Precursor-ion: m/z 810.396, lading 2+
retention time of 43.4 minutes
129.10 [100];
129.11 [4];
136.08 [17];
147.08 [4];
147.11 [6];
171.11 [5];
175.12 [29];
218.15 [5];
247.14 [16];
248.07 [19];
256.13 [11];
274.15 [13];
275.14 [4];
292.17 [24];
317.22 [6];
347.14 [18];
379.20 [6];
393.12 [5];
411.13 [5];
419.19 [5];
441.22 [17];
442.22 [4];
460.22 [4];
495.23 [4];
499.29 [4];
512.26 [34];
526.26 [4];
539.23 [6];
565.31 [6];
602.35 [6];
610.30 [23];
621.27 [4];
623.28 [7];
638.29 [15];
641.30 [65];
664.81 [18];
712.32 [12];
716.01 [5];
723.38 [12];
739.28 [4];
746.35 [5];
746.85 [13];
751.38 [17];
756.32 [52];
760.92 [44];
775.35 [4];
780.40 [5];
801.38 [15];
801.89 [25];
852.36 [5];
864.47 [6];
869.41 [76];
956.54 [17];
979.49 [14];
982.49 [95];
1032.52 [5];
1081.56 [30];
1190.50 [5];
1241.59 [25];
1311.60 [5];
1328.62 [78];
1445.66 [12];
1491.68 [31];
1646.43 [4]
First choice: KYSC[+57.0215]VILDEAHER - confident, 99%
Formula: C69H110N20O23S
Matched intensity: 73%
Organism: Homo sapiens
Peak identities:
129.10 [100] = n/a;
129.11 [4] = imm(R);
136.08 [17] = imm(Y);
147.08 [4] = n/a;
147.11 [6] = n/a;
171.11 [5] = n/a;
175.12 [29] = y1;
218.15 [5] = n/a;
247.14 [16] = n/a;
248.07 [19] = int(SC[+57.0215]);
256.13 [11] = n/a;
274.15 [13] = b2-H2O;
275.14 [4] = b2-NH3;
292.17 [24] = b2;
317.22 [6] = n/a;
347.14 [18] = int(SC[+57.0215]V);
379.20 [6] = b3;
393.12 [5] = int(YSC[+57.0215]-H2O);
411.13 [5] = int(YSC[+57.0215]);
419.19 [5] = n/a;
441.22 [17] = y3;
442.22 [4] = n/a;
460.22 [4] = int(SC[+57.0215]VI);
495.23 [4] = y4-NH3;
499.29 [4] = n/a;
512.26 [34] = y4;
526.26 [4] = n/a;
539.23 [6] = b4;
565.31 [6] = n/a;
602.35 [6] = n/a;
610.30 [23] = a5;
621.27 [4] = b5-NH3;
623.28 [7] = n/a;
638.29 [15] = b5;
641.30 [65] = y5;
664.81 [18] = y11++;
712.32 [12] = n/a;
716.01 [5] = n/a;
723.38 [12] = a6;
739.28 [4] = n/a;
746.35 [5] = y12++;
746.85 [13] = n/a;
751.38 [17] = b6;
756.32 [52] = y6;
760.92 [44] = n/a;
775.35 [4] = n/a;
780.40 [5] = n/a;
801.38 [15] = prec-H2O++;
801.89 [25] = prec-NH3++;
852.36 [5] = n/a;
864.47 [6] = b7;
869.41 [76] = y7;
956.54 [17] = n/a;
979.49 [14] = b8;
982.49 [95] = y8;
1032.52 [5] = n/a;
1081.56 [30] = y9;
1190.50 [5] = n/a;
1241.59 [25] = y10;
1311.60 [5] = y11-NH3;
1328.62 [78] = y11;
1445.66 [12] = b12;
1491.68 [31] = y12;
1646.43 [4] = n/a

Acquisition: Sampled organism(s): Homo sapiens. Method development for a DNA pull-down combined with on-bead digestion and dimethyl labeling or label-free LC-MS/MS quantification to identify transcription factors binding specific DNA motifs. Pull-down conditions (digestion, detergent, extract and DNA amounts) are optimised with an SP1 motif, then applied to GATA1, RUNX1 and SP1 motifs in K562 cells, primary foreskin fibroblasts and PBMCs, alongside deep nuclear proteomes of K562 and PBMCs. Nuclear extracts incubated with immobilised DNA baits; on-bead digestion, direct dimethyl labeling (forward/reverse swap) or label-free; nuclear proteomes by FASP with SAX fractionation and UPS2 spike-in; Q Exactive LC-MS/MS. The sample: strain: K562; treatment: none (nuclear proteome); extract: nuclear extract, FASP digest; method: label-free, SAX fractionation; fraction: SAX pH 6. The sample was digested using trypsin. Fragmentation | HCD.